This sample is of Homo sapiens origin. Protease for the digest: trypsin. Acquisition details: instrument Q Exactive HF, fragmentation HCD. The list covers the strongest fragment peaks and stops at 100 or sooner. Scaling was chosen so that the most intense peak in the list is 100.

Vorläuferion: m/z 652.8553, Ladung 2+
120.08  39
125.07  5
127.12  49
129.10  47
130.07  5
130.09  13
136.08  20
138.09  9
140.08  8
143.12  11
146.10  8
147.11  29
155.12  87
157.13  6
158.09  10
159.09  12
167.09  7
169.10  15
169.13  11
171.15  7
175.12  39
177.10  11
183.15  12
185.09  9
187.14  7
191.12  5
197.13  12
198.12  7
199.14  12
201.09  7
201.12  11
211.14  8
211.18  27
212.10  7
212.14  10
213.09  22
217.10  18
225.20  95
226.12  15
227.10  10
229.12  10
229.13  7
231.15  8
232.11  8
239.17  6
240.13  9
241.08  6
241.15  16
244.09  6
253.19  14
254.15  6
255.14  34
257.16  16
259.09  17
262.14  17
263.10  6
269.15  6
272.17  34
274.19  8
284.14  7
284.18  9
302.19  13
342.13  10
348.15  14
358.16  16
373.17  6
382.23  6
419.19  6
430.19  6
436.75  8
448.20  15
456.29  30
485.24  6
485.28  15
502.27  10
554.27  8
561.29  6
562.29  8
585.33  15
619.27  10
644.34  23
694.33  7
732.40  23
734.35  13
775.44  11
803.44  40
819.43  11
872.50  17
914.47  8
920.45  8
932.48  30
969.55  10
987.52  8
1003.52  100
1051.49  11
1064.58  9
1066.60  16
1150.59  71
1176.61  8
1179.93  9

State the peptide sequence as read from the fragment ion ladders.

With m/z 652.8553 and charge 2+, the precursor has a neutral mass of 1303.696 Da.

From the C-terminus, the y series, with water plus one proton (19.018) as its origin:
y1 175.12: +156.10 = R
y2 272.17: +97.05 = P
y4 456.29: +184.12 = possibly A + L/I
y5 585.33: +129.04 = E
y6 732.40: +147.07 = F
y7 803.44: +71.04 = A
y8 932.48: +129.04 = E
y9 1003.52: +71.04 = A
y10 1150.59: +147.07 = F
Last y ion to MH+: 154.11 = K with the terminal +26.02

b ladder as read from the N-terminus, with a proton (1.007) as the base:
b1 155.12: +154.11 = K with the terminal +26.02
b2 302.19: +147.07 = F
b4 502.27: +200.08 = possibly A + E
b(n) 920.45: +418.18 = unidentified residues
End of the b ladder to MH+ - H2O: 366.24 = unidentified residues

The complement of y 456.29 lies 71.03 from b 920.45: A
The complement of y 272.17 lies 113.09 from b 920.45: L/I

The matched peptide reads (+26.02)-KFAEAFEAIPR and has a calculated mass of 1303.692 Da. The masses do not tell L from I, so that choice is not read from the ladders.

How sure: very likely, 90%
Fragment matches: 120.08 immonium F, 127.12 a1, 155.12 b1, 158.09 y1-17, 175.12 y1, 183.15 int. IP-28, 201.09 int. AE, 211.14 int. IP, 255.14 y2-17, 272.17 y2, 274.19 a2, 284.18 b2-18, 302.19 b2, 348.15 int. FAE, 419.19 int. FAEA, 456.29 y4, 485.24 b4-17, 502.27 b4, 585.33 y5, 644.34 precursor-17^2, 732.40 y6, 803.44 y7, 914.47 y8-18, 920.45 b8, 932.48 y8, 1003.52 y9, 1150.59 y10